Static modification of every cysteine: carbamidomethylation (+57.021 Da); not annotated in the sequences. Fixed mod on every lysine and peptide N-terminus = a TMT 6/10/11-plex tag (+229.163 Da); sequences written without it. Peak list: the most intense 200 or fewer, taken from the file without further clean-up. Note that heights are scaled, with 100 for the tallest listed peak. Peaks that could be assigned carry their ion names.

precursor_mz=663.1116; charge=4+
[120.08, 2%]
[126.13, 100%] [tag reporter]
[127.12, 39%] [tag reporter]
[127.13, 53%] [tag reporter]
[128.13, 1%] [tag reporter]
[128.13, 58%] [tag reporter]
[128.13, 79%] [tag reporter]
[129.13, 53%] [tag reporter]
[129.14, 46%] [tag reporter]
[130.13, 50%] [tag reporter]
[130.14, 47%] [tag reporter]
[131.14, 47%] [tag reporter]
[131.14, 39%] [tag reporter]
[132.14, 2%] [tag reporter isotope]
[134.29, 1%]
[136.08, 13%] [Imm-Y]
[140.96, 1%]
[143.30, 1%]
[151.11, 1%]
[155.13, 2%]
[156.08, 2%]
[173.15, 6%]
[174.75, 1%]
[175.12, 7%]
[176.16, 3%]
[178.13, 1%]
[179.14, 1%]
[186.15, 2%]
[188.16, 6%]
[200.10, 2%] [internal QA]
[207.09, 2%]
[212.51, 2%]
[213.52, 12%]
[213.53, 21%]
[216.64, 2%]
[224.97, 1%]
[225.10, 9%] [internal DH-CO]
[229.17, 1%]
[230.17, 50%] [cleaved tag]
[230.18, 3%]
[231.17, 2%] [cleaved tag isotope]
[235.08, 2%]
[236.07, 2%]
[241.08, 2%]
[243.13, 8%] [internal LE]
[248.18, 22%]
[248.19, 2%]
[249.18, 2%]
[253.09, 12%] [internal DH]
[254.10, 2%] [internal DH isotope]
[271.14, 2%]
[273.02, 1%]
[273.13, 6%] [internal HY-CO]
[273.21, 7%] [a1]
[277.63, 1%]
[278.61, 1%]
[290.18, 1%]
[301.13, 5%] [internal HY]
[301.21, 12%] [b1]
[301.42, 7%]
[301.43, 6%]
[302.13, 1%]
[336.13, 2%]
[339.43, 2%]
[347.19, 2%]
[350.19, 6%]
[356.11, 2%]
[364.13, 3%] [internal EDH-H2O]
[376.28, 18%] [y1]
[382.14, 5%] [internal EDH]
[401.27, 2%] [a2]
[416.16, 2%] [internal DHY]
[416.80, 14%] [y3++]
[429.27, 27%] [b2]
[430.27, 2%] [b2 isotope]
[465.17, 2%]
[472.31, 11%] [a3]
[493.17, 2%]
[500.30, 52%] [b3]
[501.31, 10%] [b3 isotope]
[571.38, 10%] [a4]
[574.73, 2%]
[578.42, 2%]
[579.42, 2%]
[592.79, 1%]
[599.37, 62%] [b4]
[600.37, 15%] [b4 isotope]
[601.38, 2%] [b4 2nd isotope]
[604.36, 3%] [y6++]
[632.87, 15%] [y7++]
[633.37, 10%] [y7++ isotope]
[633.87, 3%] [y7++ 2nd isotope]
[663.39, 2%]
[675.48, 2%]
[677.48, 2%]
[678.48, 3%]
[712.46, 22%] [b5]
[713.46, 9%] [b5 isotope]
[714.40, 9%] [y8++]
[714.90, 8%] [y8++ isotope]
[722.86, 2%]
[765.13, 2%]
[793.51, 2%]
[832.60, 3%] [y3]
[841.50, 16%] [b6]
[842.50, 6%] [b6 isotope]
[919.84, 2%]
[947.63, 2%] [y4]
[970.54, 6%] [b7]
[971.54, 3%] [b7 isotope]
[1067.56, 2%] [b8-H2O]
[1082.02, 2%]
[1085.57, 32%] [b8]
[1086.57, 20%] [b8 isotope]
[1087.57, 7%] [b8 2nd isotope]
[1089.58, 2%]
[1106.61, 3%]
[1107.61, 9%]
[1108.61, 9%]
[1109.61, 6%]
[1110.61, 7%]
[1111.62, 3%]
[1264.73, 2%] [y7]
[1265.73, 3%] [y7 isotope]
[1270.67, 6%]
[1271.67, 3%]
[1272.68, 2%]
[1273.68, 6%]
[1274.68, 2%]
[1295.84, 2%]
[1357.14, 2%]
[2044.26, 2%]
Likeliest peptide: AQAVLEEDHYGMEDVKK, almost certain
Calculated mass: 2648.4088 Da
Error: +3.2 ppm
Share of listed intensity explained: 83%

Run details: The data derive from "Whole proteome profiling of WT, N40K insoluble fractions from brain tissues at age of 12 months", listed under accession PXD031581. The sample originates from Mus musculus. Sample details: run type: fraction series; material: hippocampus; time: 12 months of age; extract: RIPA-insoluble fraction (8 M urea, 2% SDS); tmt mix: wild type and N40K transgenic; fraction: 34. Proteolysis: trypsin. Fragmentation was carried out by HCD, with Q Exactive HF as the instrument.